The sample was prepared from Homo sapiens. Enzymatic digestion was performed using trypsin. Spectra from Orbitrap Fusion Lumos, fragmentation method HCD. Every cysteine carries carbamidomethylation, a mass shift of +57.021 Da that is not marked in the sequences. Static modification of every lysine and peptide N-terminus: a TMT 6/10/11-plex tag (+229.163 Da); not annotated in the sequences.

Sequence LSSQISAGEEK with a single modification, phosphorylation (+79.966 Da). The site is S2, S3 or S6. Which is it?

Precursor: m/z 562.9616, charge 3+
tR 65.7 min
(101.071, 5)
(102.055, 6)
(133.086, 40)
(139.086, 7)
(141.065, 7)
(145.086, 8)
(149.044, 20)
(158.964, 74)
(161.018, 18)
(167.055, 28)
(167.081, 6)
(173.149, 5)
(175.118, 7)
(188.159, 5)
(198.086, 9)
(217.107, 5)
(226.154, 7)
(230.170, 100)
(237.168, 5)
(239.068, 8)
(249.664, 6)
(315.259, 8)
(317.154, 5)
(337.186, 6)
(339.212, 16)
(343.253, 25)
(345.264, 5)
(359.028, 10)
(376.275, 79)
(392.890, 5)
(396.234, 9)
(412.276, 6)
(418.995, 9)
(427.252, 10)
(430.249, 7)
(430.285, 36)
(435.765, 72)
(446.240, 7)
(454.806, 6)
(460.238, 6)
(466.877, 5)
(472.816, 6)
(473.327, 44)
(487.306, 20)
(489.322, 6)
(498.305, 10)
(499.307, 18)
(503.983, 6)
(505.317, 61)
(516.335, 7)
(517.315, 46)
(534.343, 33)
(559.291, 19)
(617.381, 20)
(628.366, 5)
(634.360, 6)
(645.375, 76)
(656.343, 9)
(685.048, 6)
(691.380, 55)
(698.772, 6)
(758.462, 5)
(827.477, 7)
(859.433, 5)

When tested against b3 at 517.315, b4 at 645.375 and b5 at 758.462, the placement at S6 holds and the placement at S3 does not. The signal assigned to b2 at 430.285, b3 at 517.315 and b4 at 645.375 is compatible with S6 and not with S2. Site: S6. Peptide: LSSQIS(+79.97)AGEEK.

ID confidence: almost certain
Identified fragments: imm Q (101.071); imm E (102.055); tag ion (230.170); a1 (315.259); y4-H2O^2 (337.186); b1 (343.253); y1 (376.275); b2-H2O (412.276); b2 (430.285); y2-H2O (487.306); a3 (489.322); b3-H2O (499.307); y2 (505.317); b3 (517.315); a4 (617.381); y3 (634.360); b4 (645.375); y4 (691.380); b5 (758.462); b6-H3PO4 (827.477)